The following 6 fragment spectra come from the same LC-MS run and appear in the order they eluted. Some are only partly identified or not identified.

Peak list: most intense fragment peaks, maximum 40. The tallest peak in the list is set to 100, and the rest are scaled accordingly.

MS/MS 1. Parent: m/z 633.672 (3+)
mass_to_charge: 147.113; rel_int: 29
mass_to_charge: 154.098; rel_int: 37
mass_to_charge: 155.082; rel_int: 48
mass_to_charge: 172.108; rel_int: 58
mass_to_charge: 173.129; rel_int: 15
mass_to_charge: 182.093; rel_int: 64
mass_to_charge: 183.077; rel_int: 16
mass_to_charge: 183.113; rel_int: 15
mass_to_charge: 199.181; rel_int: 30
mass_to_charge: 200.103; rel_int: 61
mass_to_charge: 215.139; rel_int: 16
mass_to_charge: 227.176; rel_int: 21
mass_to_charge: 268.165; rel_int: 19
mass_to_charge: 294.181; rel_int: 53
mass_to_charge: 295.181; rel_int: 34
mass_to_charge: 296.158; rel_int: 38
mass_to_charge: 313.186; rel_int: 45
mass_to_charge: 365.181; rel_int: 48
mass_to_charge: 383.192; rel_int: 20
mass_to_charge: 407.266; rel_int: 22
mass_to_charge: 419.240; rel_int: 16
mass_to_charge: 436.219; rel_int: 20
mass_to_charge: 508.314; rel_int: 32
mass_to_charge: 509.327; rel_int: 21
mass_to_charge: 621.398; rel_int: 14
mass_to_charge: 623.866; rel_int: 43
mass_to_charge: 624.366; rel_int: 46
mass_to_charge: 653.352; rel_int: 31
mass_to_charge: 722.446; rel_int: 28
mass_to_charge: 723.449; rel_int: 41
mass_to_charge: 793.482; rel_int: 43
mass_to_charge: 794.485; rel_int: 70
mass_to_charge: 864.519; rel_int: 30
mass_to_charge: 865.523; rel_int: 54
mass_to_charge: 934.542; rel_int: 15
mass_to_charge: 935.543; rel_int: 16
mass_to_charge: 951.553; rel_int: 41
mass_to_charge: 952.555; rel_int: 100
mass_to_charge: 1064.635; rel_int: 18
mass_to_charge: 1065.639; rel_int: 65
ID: LLLETDSPYLTPHPFR (about even)
Fragment annotation:
| m/z | ion |
|---|---|
| 419.240 | y3 |
| 653.352 | y5 |
| 227.176 | b2 |
| 199.181 | a2 |

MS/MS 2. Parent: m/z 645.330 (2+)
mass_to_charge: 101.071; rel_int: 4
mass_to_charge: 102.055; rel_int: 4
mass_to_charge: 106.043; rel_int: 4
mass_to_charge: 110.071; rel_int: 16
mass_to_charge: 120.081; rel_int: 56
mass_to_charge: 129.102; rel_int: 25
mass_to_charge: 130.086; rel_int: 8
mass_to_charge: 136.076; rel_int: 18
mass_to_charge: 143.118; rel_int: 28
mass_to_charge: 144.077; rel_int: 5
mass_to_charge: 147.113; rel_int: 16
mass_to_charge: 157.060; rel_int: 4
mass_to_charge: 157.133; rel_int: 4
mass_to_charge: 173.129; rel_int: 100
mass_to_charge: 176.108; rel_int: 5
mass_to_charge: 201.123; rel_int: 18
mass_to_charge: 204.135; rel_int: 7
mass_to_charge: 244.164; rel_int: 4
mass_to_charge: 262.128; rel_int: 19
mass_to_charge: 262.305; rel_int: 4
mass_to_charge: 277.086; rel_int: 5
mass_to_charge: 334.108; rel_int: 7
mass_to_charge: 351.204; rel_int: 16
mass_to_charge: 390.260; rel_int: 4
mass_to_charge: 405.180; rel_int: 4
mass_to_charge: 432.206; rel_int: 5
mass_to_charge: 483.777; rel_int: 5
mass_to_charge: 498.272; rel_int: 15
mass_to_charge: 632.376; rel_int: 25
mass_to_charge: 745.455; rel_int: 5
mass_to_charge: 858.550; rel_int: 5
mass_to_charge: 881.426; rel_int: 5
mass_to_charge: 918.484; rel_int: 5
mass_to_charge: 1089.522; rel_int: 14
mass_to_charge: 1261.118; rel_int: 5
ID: SLGNSSFVFFGK (almost certain)
Modifications: none; Molecular formula: C61H88N14O17; Bond coverage: 6 of 11
Fragment annotation:
| m/z | ion |
|---|---|
| 147.113 | y1 |
| 204.135 | y2 |
| 351.204 | y3 |
| 498.272 | y4 |
| 918.484 | y8 |
| 1089.522 | y10 |
| 201.123 | b2 |
| 129.102 | y1-H2O |
| 130.086 | y1-NH3 |
| 173.129 | a2 |
| 120.081 | imm F |

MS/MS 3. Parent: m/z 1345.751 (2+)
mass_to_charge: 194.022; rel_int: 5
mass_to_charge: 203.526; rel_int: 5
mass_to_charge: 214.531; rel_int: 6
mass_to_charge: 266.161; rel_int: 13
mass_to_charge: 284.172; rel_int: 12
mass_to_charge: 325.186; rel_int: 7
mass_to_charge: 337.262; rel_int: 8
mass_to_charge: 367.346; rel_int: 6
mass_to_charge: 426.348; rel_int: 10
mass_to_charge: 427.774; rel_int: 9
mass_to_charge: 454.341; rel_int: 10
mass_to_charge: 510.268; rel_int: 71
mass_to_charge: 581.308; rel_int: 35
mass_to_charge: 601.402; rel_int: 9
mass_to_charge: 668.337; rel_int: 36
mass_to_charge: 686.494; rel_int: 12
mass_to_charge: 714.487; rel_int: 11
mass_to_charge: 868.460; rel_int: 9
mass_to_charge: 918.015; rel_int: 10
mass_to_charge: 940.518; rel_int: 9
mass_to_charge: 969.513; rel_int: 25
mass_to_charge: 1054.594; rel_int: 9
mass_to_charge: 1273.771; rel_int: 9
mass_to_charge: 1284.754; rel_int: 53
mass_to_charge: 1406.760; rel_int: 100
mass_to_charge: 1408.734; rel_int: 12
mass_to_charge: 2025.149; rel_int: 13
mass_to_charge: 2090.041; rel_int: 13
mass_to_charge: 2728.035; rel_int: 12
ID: KLIVFLNENNVPVQLTSISAPEHK (highly likely)
Modifications: none; Molecular formula: C122H200N32O36; Bond coverage: 10 of 23; Source protein: Bacterial non-heme ferritin (ftnA, P52093)
Fragment annotation:
| m/z | ion |
|---|---|
| 284.172 | y2 |
| 510.268 | y4 |
| 581.308 | y5 |
| 668.337 | y6 |
| 868.460 | y8 |
| 969.513 | y9 |
| 1406.760 | y13 |
| 454.341 | b4 |
| 601.402 | b5 |
| 714.487 | b6 |
| 1284.754 | b11 |
| 266.161 | y2-H2O |
| 337.262 | b3-H2O |
| 1054.594 | b9-NH3 |
| 686.494 | a6 |
| 325.186 | PVQ internal |

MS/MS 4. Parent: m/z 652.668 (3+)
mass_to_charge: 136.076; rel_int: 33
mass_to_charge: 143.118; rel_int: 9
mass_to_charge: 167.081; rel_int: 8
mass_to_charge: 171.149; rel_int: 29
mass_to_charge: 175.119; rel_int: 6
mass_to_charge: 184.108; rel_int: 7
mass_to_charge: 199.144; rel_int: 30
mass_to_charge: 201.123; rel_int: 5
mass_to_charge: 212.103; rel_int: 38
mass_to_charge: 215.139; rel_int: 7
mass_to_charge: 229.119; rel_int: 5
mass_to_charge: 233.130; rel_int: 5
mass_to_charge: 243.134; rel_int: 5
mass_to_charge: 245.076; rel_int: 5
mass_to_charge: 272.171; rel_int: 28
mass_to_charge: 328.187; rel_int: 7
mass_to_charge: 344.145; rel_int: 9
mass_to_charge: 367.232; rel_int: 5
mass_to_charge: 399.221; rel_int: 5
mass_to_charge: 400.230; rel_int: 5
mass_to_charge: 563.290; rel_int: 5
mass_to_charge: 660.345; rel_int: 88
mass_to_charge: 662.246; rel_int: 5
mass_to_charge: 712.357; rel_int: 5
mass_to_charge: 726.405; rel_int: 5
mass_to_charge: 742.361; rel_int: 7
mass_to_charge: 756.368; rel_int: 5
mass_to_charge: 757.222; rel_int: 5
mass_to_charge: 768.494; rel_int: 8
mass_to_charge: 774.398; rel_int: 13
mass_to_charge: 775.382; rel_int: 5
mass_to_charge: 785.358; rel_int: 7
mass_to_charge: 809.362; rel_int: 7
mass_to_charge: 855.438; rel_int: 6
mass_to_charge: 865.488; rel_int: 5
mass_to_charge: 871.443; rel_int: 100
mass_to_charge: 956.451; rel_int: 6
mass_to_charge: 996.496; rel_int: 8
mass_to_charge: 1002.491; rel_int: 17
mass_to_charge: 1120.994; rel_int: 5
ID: VVELGIDEVMPNPYQPR (almost certain)
Modifications: none; Molecular formula: C87H138N22O27S; Bond coverage: 12 of 16; Source protein: Probable chromosome-partitioning protein ParB (parB, O25758)
Fragment annotation:
| m/z | ion |
|---|---|
| 175.119 | y1 |
| 272.171 | y2 |
| 400.230 | y3 |
| 563.290 | y4 |
| 660.345 | y5 |
| 774.398 | y6 |
| 871.443 | y7 |
| 1002.491 | y8 |
| 199.144 | b2 |
| 328.187 | b3 |
| 726.405 | b7 |
| 855.438 | b8 |
| 171.149 | a2 |
| 184.108 | PN-CO internal |
| 201.123 | VE-CO internal |
| 212.103 | PN internal |
| 215.139 | EL-CO internal |
| 229.119 | VE internal |
| 243.134 | EL internal |
| 245.076 | DE internal |
| 344.145 | DEV internal |
| 399.221 | VELG internal |
| 136.076 | imm Y |

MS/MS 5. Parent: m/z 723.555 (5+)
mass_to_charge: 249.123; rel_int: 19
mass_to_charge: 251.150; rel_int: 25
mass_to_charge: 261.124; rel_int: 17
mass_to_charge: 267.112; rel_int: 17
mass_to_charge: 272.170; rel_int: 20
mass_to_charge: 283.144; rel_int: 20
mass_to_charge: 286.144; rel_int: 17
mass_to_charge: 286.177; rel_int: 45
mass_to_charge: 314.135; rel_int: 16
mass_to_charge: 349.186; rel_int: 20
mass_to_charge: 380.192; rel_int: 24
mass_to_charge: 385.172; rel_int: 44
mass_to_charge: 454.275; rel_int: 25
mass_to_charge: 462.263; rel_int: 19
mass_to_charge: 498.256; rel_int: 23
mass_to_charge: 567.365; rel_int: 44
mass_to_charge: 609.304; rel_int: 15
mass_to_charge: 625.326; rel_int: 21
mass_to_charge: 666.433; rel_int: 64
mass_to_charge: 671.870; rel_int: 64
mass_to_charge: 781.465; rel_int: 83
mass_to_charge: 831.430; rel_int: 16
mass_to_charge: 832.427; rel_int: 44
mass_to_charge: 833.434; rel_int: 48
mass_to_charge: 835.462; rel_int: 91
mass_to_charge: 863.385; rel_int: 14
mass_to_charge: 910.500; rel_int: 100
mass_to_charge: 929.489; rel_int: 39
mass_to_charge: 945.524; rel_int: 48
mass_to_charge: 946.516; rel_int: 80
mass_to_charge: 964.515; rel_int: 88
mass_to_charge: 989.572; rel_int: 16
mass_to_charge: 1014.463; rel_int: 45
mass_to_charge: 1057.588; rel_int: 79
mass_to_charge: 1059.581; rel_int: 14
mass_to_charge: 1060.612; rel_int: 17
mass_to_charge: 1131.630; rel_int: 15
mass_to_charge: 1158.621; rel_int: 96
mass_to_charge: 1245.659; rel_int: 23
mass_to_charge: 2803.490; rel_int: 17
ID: GVISDHGYGQYFTHSTGHGIGLDIHELPYISSR (about even)
Fragment annotation:
| m/z | ion |
|---|---|
| 349.186 | y3 |
| 462.263 | y4 |
| 625.326 | y5 |
| 835.462 | y7 |
| 964.515 | y8 |
| 609.304 | b6 |
| 1014.463 | b10 |
| 946.516 | y8-H2O |
| 380.192 | IHE internal |

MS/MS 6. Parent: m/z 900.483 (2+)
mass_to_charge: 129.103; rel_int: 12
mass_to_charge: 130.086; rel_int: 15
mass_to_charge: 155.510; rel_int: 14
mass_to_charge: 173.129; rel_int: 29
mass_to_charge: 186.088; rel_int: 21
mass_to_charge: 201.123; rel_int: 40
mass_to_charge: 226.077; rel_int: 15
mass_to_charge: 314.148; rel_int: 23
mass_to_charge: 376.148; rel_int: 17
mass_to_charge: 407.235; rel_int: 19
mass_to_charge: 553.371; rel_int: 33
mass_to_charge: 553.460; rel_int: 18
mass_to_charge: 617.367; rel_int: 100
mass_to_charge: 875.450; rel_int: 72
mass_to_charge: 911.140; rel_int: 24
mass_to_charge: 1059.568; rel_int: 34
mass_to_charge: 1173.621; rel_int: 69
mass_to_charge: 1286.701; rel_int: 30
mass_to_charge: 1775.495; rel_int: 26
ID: SLGQQLNALEEPLM[+15.9949]LK (highly likely)
Modifications: oxidation on M14; Molecular formula: C78H134N20O26S; Bond coverage: 7 of 15; Source protein: Polyribonucleotide nucleotidyltransferase (pnp, A0AAW8XEL1)
Fragment annotation:
| m/z | ion |
|---|---|
| 407.235 | y3 |
| 617.367 | y5 |
| 875.450 | y7 |
| 1059.568 | y9 |
| 1173.621 | y10 |
| 1286.701 | y11 |
| 201.123 | b2 |
| 129.103 | y1-H2O |
| 130.086 | y1-NH3 |
| 553.371 | y5-CH4SO |
| 173.129 | a2 |
| 186.088 | GQ internal |
| 314.148 | GQQ internal |

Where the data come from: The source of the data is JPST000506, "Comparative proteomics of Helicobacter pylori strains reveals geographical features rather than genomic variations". Sample details: organism: Helicobacter pylori. Proteolysis: trypsin.